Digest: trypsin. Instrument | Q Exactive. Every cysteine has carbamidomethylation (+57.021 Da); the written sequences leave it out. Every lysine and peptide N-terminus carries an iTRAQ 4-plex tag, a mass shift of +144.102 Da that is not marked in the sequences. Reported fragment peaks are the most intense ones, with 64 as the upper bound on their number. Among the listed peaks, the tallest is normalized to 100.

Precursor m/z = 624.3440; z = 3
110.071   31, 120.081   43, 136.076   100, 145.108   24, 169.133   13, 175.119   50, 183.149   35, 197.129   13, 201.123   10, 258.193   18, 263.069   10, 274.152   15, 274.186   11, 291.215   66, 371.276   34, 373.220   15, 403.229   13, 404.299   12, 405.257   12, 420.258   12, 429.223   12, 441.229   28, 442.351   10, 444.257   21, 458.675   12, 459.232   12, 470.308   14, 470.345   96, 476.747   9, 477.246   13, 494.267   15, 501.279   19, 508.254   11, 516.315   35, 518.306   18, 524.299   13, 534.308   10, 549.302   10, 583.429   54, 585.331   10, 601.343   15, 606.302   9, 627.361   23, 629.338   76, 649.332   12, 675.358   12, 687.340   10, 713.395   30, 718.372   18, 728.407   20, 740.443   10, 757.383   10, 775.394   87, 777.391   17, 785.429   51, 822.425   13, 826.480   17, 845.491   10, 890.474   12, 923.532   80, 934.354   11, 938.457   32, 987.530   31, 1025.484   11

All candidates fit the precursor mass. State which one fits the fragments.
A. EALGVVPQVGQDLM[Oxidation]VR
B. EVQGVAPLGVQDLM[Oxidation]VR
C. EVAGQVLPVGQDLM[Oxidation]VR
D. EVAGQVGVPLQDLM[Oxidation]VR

EVAGQVGVPLQDLM[Oxidation]VR, choice D. Number of matched b and y ions: 7 for A, 9 for B, 11 for C and 15 for D.

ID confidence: near certain, 99%
Assigned peaks:
y1 +R: 175.119
y2 +V: 274.186
y4 +LM[Oxidation]: 534.308
y5 +D: 649.332
y6 +Q: 777.391
y7 +L: 890.474
y8 +P: 987.530
y8^2: 494.267
b1 +E: 274.152
b2 +V: 373.220
b3 +A: 444.257
b4 +G: 501.279
b5 +Q: 629.338
b6 +V: 728.407
b7 +G: 785.429
y4-CH4SO: 470.308
y6-CH4SO: 713.395
y7-CH4SO: 826.480
y8-CH4SO: 923.532
a5: 601.343
whole tag: 145.108